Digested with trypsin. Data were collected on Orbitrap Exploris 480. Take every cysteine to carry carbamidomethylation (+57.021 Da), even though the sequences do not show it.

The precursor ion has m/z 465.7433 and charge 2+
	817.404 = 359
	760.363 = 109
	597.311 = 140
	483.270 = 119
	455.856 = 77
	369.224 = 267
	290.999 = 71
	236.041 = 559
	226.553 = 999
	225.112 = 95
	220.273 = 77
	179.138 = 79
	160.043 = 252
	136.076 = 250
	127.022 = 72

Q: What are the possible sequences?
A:
#1 LGYNNPPR - 99%

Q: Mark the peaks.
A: y7 817.404; y3 369.224; Imm-Y 136.076; y5 597.311; y4 483.270; y6 760.363

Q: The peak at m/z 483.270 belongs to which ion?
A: The signal at m/z 483.270 is annotated y4: the last 4 residues (NPPR), charge 1+.

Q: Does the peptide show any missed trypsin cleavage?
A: None.

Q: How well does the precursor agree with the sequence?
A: From the calculated m/z, 465.7432, an error of +0.1 ppm follows.

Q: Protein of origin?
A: Carbohydrate ABC transporter substrate-binding protein, CUT1 family (Ferpe_1718, H9UE31), residues 151 to 158.